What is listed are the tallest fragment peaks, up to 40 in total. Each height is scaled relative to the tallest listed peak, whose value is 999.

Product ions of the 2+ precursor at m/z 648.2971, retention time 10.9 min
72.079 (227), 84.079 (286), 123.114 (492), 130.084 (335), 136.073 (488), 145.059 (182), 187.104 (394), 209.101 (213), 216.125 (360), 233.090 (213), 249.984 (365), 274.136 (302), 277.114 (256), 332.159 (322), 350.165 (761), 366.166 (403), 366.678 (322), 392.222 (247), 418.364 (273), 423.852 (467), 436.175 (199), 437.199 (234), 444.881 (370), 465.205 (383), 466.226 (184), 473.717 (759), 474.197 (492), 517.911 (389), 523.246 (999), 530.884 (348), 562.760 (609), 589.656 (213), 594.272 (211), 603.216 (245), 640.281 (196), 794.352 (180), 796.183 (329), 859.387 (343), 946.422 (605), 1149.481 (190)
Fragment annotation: 523.246 y11++, 350.165 b3, 473.717 y10++, 946.422 y10, 136.073 immonium Y, 366.166 y7++, 465.205 y10-NH3++, 859.387 y9, 130.084 y1-NH3, 332.159 b3-H2O, 274.136 y3-NH3, 84.079 immonium K-NH3, 437.199 b4, 72.079 immonium V, 209.101 internal AH, 233.090 b2-H2O, 594.272 y6, 1149.481 b12, 145.059 internal SG
Putative IDs:
1) YSVSGAHSDTGSK - 99%
Modifications: none
Monoisotopic mass: 1294.5790 Da
Error: +0.5 ppm
Intensity explained: 52%
From protein: Small ribosomal subunit protein eS19 (rps19R, I3R5X7)
Residues: 85-97
Measured neutral mass: 1294.580 Da

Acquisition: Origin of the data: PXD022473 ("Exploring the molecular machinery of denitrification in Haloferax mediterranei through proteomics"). Sample organism: Haloferax mediterranei ATCC 33500. Conditions of this sample: strain: R-4 (ATCC 33500); material: membrane fraction (detergent micelles); genotype: wild type; treatment: anaerobic with 50 mM nitrate (denitrifying); time: 6 days anaerobic incubation; medium: 20% salt water with 0.5% yeast extract; extract: Triton X-100 solubilised membrane proteins; method: reversed-phase peptide LC, positive ESI QTOF, Auto MS/MS. Protease: trypsin. Method used for fragmentation: CID.